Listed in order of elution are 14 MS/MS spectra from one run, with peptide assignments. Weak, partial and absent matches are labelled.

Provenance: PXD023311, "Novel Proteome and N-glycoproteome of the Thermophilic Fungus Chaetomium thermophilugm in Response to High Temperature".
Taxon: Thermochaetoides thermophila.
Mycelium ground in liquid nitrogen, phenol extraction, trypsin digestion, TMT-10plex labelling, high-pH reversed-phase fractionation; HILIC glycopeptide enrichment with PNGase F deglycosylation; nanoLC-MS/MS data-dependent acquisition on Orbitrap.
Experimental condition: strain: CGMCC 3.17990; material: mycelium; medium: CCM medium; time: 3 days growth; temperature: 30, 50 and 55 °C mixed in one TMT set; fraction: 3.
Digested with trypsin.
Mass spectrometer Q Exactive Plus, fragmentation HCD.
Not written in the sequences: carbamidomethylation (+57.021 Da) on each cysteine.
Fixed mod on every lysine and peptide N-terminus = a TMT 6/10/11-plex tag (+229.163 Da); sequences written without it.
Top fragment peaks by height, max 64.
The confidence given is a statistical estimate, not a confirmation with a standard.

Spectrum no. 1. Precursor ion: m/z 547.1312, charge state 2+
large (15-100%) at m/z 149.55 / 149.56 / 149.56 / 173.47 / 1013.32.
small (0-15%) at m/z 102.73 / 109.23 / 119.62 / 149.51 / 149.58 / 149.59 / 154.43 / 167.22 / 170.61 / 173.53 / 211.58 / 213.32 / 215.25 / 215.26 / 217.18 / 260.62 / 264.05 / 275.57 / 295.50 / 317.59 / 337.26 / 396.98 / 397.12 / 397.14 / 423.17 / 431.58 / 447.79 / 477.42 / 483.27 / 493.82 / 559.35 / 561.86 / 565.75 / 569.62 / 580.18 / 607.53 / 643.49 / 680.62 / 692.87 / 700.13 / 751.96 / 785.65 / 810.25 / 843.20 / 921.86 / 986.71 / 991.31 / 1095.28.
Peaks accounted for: no ion series assigned
Putative peptide: unknown
Precursor neutral mass: 1092.248 Da

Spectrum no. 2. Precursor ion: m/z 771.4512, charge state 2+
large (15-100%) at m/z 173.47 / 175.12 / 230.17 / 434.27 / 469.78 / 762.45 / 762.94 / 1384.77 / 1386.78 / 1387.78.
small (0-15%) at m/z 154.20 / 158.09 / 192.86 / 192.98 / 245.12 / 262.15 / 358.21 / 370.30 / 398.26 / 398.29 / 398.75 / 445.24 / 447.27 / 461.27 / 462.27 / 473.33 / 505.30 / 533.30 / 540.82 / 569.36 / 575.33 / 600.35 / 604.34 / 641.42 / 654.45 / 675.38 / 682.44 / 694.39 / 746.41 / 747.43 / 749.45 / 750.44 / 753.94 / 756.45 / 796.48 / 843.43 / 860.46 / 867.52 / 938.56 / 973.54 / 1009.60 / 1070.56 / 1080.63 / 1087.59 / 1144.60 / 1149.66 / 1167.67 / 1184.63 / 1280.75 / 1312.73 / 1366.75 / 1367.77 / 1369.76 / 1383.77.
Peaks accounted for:
762.94	precursor-NH3++
762.45	precursor-H2O++
230.17	tag ion
175.12	y(1)
1080.63	b(8)
796.48	b(5)
245.12	y(2)-NH3
746.41	y(7)
1167.67	b(9)
358.21	y(3)-NH3
462.27	y(4)
1149.66	b(9)-H2O
445.24	y(4)-NH3
158.09	y(1)-NH3
1280.75	b(10)
262.15	y(2)
Putative peptide: GWIPLGLNSLSR, 0.25; alternatively GWIPLGLSNLSR, 0.25
These differ by one swap of neighbours.
Precursor neutral mass: 1540.888 Da

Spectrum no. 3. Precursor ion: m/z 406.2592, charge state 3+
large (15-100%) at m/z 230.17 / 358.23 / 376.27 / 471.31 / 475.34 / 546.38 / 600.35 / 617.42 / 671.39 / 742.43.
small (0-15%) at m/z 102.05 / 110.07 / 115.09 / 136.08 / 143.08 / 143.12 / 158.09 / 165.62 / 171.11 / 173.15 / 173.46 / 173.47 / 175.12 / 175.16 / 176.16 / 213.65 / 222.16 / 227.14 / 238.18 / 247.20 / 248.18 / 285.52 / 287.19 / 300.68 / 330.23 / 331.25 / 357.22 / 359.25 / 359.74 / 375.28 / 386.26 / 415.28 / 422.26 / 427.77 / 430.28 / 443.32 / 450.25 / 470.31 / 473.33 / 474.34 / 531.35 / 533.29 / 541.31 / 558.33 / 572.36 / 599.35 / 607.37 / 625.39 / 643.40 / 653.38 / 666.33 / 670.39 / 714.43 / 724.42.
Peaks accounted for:
376.27	y(1)
600.35	b(3)
358.23	b(1)
475.34	y(2)
671.39	b(4)
471.31	b(2)
546.38	y(3)
230.17	tag ion
742.43	b(5)
617.42	y(4)
572.36	a(3)
330.23	a(1)
443.32	a(2)
643.40	a(4)
143.12	internal AV-CO
102.05	immonium E
714.43	a(5)
359.25	y(1)-NH3
115.09	internal AA-CO
430.28	y(6)++
653.38	b(4)-H2O
238.18	y(2)++
724.42	b(5)-H2O
143.08	internal AA
171.11	internal AV
Putative peptide: QIEAAVK, 0.99
Calculated mass: 1215.7593 Da
Explained intensity: 82%
Backbone bonds with an ion: 6 of 6
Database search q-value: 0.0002
Protein match: Aspartate aminotransferase (CTHT_0000600, G0RYU4)
Taxon: Chaetomium thermophilum
Precursor neutral mass: 1215.756 Da

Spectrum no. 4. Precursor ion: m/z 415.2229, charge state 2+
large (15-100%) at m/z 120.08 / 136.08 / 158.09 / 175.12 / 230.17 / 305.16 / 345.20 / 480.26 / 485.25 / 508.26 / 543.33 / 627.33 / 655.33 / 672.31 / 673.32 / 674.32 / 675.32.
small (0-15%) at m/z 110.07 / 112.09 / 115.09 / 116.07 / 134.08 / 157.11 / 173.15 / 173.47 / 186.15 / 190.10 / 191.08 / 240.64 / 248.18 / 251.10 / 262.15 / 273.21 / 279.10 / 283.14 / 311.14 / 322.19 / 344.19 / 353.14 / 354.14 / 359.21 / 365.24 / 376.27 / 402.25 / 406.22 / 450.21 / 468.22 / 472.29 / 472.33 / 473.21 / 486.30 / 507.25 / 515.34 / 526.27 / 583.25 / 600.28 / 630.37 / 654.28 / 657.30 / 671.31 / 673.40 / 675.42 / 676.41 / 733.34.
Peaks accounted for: no ion series assigned
Putative peptide: unidentified
Precursor neutral mass: 828.431 Da

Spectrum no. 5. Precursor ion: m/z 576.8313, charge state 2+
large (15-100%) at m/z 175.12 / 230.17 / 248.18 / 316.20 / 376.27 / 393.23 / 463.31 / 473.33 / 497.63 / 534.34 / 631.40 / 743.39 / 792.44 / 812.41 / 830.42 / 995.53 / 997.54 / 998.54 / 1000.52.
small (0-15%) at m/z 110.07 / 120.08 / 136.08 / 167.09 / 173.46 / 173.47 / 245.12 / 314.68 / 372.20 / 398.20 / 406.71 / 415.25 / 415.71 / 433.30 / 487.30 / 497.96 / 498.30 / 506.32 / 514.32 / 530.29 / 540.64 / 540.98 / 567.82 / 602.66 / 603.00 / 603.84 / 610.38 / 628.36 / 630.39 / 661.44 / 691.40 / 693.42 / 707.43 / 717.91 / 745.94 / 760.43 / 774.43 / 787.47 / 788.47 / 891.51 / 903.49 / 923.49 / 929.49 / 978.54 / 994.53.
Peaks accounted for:
230.17	tag ion
175.12	y(1)
792.44	b(6)
393.23	b(1)
760.43	y(8)
136.08	immonium Y
691.40	b(5)
567.82	precursor-H2O++
245.12	y(2)-NH3
774.43	b(6)-H2O
891.51	b(7)
978.54	b(8)
Putative peptide: YGAGLTVSR, 0.65
Precursor neutral mass: 1151.648 Da

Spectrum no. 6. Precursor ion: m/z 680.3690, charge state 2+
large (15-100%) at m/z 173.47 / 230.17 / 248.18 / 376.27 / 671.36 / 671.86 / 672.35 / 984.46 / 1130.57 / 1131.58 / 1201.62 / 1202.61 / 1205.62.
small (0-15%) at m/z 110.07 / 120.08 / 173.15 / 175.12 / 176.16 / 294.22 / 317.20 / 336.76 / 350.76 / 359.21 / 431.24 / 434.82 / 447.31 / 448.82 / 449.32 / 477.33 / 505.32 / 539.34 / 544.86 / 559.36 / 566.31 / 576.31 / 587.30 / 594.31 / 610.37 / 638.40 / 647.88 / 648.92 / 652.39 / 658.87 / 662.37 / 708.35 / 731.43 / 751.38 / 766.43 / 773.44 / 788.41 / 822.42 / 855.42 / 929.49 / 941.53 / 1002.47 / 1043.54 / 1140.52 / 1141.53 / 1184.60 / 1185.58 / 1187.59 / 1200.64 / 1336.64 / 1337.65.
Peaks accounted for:
230.17	tag ion
376.27	y(1)
671.86	precursor-NH3++
984.46	b(6)
671.36	precursor-H2O++
652.39	y(3)
708.35	b(4)
766.43	y(4)
929.49	y(5)
855.42	b(5)
505.32	y(2)
317.20	b(1)
594.31	b(3)
566.31	a(3)
1043.54	y(6)
431.24	b(2)
120.08	immonium F
Putative peptide: SNYNFEK, 0.90
Calculated mass: 1358.7236 Da
Explained intensity: 33%
Backbone bonds with an ion: 6 of 6
Precursor neutral mass: 1358.723 Da

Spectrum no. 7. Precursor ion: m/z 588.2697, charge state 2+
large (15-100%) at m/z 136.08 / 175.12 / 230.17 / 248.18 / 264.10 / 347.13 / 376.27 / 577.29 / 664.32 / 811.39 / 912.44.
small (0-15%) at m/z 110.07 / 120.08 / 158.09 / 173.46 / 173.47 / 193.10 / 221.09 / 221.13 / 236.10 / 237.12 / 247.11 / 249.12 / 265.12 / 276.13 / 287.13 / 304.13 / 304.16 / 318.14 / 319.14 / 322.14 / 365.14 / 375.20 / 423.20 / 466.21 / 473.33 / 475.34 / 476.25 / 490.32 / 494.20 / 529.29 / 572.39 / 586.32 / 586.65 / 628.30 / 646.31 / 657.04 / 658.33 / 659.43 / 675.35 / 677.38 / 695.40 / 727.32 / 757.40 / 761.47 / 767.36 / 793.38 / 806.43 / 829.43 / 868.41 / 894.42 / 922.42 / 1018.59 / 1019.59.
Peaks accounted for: no ion series assigned
Putative peptide: no confident match
Precursor neutral mass: 1174.525 Da

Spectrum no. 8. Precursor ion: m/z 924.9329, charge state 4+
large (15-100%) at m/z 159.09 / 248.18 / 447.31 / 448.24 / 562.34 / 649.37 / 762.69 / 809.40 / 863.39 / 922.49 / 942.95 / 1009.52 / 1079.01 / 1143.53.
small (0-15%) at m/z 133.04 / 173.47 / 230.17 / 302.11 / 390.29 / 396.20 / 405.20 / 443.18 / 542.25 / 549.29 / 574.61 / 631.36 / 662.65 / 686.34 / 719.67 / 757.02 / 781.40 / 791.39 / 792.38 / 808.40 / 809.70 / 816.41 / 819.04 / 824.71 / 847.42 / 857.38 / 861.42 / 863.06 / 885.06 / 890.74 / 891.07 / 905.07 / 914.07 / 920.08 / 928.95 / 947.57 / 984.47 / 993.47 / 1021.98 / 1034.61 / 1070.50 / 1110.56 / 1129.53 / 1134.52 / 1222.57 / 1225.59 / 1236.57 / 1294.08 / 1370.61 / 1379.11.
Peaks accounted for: no ion series assigned
Putative peptide: unassigned
Precursor neutral mass: 3695.702 Da

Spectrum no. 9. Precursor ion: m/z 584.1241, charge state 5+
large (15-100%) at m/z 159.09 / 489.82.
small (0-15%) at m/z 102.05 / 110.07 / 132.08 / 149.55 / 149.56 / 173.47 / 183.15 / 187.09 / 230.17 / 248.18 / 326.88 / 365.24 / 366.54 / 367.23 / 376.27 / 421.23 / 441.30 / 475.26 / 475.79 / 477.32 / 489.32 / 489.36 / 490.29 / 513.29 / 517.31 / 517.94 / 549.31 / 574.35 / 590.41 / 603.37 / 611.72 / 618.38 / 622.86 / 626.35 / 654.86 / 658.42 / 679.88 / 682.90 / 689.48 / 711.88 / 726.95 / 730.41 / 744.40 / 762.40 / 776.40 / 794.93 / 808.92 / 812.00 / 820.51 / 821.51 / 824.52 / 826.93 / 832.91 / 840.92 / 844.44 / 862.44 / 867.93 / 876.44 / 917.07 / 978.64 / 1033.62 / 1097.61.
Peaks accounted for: no ion series assigned
Putative peptide: none found
Precursor neutral mass: 2915.584 Da

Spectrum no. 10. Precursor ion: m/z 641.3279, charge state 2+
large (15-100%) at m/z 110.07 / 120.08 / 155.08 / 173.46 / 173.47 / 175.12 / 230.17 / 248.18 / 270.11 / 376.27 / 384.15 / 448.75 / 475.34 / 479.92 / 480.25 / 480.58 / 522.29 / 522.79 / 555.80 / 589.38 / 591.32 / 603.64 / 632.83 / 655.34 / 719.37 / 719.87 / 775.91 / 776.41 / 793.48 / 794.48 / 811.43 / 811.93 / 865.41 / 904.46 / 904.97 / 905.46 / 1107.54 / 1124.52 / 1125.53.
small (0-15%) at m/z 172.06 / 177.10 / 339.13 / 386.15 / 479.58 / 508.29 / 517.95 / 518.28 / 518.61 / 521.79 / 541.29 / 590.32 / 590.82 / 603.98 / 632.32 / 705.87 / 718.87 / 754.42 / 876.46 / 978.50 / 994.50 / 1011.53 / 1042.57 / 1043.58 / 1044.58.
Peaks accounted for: no ion series assigned
Putative peptide: unknown
Precursor neutral mass: 1280.641 Da

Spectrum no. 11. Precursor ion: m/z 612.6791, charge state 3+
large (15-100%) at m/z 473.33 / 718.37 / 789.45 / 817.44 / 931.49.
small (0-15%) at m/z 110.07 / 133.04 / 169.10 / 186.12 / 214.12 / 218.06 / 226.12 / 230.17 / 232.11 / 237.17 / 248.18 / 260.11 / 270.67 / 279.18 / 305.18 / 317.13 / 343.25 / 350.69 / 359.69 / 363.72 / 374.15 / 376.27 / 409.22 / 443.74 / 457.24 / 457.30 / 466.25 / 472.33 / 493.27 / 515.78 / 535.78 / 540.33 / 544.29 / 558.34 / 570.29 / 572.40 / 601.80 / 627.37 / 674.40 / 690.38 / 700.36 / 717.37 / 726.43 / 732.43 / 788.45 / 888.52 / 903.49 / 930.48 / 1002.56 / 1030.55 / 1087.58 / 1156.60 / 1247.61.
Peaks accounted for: no ion series assigned
Putative peptide: no confident match
Precursor neutral mass: 1835.015 Da

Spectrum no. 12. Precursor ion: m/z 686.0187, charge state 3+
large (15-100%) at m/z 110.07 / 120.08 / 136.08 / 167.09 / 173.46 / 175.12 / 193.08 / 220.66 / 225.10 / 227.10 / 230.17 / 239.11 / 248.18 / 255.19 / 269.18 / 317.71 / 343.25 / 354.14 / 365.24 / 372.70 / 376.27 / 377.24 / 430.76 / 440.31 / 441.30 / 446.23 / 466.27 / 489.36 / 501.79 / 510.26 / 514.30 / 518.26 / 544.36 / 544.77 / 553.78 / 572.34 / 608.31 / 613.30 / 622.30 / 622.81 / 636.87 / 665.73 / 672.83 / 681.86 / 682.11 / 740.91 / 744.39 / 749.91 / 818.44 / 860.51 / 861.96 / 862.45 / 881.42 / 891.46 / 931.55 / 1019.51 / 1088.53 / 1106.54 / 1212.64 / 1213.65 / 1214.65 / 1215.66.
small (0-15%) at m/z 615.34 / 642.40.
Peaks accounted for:
230.17	tag ion
343.25	b(1)
440.31	b(2)
860.51	b(6)
193.08	y(2)
Putative peptide: LPPPPEAAESATETATASS, 0.85
Calculated mass: 2055.0211 Da
Explained intensity: 13%
Backbone bonds with an ion: 4 of 18
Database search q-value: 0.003
Protein match: Uncharacterized protein (CTHT_0013790, G0S1J2)
Taxon: Chaetomium thermophilum
Precursor neutral mass: 2055.034 Da

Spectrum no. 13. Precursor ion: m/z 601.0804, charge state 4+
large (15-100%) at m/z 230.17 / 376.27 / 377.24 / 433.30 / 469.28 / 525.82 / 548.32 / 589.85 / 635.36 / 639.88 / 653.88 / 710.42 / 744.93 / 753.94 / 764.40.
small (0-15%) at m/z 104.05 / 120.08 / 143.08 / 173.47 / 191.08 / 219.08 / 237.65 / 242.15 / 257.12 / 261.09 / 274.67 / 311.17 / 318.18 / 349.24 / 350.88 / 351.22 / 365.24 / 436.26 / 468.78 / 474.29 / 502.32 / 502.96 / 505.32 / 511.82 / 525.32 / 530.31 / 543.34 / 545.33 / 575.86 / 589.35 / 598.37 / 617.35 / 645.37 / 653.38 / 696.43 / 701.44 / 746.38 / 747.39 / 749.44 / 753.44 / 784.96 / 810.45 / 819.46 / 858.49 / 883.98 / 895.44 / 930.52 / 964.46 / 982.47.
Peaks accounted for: no ion series assigned
Putative peptide: unknown
Precursor neutral mass: 2400.292 Da

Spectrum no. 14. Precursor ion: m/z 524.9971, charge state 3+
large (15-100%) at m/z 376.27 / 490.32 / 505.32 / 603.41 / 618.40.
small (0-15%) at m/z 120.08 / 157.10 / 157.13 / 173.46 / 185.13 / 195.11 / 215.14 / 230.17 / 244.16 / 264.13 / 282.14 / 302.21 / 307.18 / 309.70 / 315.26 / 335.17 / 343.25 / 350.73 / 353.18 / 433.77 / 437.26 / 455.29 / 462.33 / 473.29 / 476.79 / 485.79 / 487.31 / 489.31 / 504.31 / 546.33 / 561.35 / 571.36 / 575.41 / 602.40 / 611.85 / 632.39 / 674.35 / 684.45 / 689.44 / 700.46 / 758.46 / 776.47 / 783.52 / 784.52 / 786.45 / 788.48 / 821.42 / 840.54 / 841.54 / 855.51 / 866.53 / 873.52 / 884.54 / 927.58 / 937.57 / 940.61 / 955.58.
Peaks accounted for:
603.41	b(3)
505.32	y(2)
490.32	b(2)
376.27	y(1)
618.40	y(3)
873.52	y(6)
776.47	y(5)
689.44	y(4)
264.13	internal PPS-H2O
230.17	tag ion
485.79	y(7)++
955.58	b(7)
575.41	a(3)
855.51	y(6)-H2O
343.25	b(1)
866.53	b(6)-H2O
487.31	y(2)-H2O
884.54	b(6)
282.14	internal PPS
476.79	y(7)-H2O++
120.08	immonium F
157.13	internal AL-CO
315.26	a(1)
462.33	a(2)
758.46	y(5)-H2O
437.26	y(6)++
927.58	a(7)
244.16	y(2)-H2O++
937.57	b(7)-H2O
353.18	internal PPSA
309.70	y(3)++
195.11	internal PP
185.13	internal AL
700.46	b(4)
Putative peptide: IFLPPSALEK, 0.99
Calculated mass: 1571.9693 Da
Explained intensity: 80%
Backbone bonds with an ion: 9 of 9
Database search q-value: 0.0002
Protein match: Putative ubiquitin fusion degradation protein (CTHT_0006190, G0RYC4)
Taxon: Chaetomium thermophilum
Precursor neutral mass: 1571.969 Da
Likely interfering peptide: VLELVGVAANK, 3+, precursor 524.34. Ions: y(3) 561.35, b(3) 571.36, y(4) 632.39, b(4) 684.45, b(5) 783.52, y(6) 788.48, b(6) 840.54